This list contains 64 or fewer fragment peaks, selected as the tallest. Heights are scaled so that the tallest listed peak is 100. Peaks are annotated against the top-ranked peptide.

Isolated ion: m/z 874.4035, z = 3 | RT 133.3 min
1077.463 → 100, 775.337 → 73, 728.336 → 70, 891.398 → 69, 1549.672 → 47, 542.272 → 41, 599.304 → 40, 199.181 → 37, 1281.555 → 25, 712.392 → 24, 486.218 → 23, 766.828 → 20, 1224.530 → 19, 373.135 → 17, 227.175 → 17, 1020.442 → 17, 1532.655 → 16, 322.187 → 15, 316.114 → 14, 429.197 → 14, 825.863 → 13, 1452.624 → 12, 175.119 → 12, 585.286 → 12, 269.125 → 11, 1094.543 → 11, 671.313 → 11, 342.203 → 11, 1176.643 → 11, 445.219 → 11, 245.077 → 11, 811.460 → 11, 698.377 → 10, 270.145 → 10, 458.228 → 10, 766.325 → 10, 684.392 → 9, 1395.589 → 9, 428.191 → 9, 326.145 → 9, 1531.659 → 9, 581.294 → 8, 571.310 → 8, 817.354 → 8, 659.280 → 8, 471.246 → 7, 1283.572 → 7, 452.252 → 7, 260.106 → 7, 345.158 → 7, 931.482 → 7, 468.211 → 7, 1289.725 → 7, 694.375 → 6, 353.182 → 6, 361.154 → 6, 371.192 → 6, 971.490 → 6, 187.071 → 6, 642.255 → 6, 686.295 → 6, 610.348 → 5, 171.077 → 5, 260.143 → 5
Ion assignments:
- y1, 175.119
- internal GE, 187.071
- a2, 199.181
- b2, 227.175
- internal DE, 245.077
- internal VC[Carbamidomethyl], 260.106
- internal PGN, 269.125
- internal DEA, 316.114
- y2, 322.187
- internal PGNG, 326.145
- b3, 342.203
- internal VC[Carbamidomethyl]T, 361.154
- internal EAGI, 371.192
- internal DEAG, 373.135
- internal IDEA, 429.197
- b4, 471.246
- a6, 571.310
- b6-H2O, 581.294
- b6, 599.304
- y5, 671.313
- a7, 684.392
- b7-H2O, 694.375
- b7, 712.392
- y6, 728.336
- y14-H2O(2+), 766.325
- y14-NH3(2+), 766.828
- y14(2+), 775.337
- b8, 811.460
- y15-NH3(2+), 817.354
- y15(2+), 825.863
- y7, 891.398
- b9, 971.490
- y8, 1020.442
- y9, 1077.463
- y10, 1224.530
- y11, 1281.555
- y12, 1395.589
- y13, 1452.624
- y14-H2O, 1531.659
- y14-NH3, 1532.655
- y14, 1549.672
Matches:
* LIDEAGIVC[Carbamidomethyl]TPGNGFGEYGEGYFR (99%)
Modified residues: carbamidomethylation on C9 | Chemical formula: C117H169N29O38S | Matched intensity: 79% | Bonds covered: 19 of 23 | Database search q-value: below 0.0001 | Taxon: Aquifex aeolicus | Precursor neutral mass: 2620.189 Da | Order not fixed by the main ion series: A5-G6, E20-Y22

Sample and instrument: The sample comes from Aquifex aeolicus. Recorded for this sample: strain: VF5; material: cells; medium: SME mineral medium with H2/CO2 and thiosulfate; time: late exponential phase; extract: soluble fraction. Proteins were cut into peptides with trypsin. The fragmentation method was HCD, and the measurements were made on Q Exactive.